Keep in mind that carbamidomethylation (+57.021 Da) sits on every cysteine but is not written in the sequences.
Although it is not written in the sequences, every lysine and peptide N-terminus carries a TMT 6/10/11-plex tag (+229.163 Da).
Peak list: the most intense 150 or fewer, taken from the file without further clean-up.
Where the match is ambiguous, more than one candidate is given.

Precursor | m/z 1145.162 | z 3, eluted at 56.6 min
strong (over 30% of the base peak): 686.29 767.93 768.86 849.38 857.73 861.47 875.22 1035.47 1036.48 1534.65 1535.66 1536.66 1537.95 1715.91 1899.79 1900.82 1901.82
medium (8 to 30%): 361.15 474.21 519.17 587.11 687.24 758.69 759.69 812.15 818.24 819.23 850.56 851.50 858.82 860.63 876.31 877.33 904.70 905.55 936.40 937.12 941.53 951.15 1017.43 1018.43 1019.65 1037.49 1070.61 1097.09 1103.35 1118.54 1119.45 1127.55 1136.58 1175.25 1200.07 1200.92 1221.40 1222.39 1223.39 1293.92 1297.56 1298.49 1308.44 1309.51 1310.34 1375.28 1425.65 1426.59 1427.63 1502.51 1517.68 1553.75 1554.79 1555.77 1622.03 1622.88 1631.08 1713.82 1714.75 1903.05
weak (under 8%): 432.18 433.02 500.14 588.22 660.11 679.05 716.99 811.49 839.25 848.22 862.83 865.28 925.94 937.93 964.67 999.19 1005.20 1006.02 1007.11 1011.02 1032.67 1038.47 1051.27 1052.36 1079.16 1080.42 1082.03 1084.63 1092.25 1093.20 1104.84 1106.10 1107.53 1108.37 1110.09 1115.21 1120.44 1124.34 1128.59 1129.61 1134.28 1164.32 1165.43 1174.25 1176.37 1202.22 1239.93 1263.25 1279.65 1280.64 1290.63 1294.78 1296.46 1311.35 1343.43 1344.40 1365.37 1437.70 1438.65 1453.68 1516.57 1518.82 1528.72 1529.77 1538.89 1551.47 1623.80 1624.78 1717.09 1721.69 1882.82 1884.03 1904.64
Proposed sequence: EDIVYSVTCEQCWPESGECGPCEASVR - confident, 99%
Explained intensity: 41%
Backbone bonds with an ion: 18 of 26
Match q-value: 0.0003
From protein: Ephrin type-A receptor 2 (EPHA2, P29317)
Residues: 358-384
Precursor neutral mass: 3432.464 Da
Ions assigned: 767.93 (y14++); 1035.47 (b7 or y9); 1535.66 (b11-H2O); 1534.65 (y14); 1536.66 (b11-H2O M+1); 875.22 (y8); 849.38 (b5); 686.29 (b4); 1899.79 (b13); 1537.95 (y26++); 850.56 (b5 M+1); 876.31 (y8 M+1); 1308.44 (y12); 1221.40 (y11); 1018.43 (y9-NH3 or b7-NH3); 1713.82 (b12); 687.24 (b4 M+1); 818.24 (y7); 1553.75 (b11); 1017.43 (b7-H2O or y9-H2O); 361.15 (y3); 1425.65 (b10); 1118.54 (b8-H2O); 587.11 (b3); 819.23 (y7 M+1); 758.69 (y14-H2O++); 1136.58 (b8); 1200.07 (y20++ or b18++); 936.40 (b6); 474.21 (b2); 1164.32 (y10); 432.18 (y4); 1165.43 (y10 M+1); 1516.57 (y14-H2O)

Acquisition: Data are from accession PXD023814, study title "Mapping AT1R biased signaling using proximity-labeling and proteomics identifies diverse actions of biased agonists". Source organism: Homo sapiens. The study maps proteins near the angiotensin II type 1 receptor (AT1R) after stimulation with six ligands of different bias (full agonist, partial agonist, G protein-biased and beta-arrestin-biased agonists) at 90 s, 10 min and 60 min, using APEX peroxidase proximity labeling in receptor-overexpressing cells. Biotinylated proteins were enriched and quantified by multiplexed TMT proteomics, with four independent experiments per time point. Recorded for this sample: material: cells (streptavidin-enriched proximity-labeled proteins); genotype: doxycycline-inducible AT1R-APEX overexpression; extract: biotin-streptavidin enrichment; method: TMT multiplexed labeling, Orbitrap. Proteins were subjected to digestion with trypsin. Tandem mass spectra were obtained by CID. Fragment tolerance: 0.5 m/z.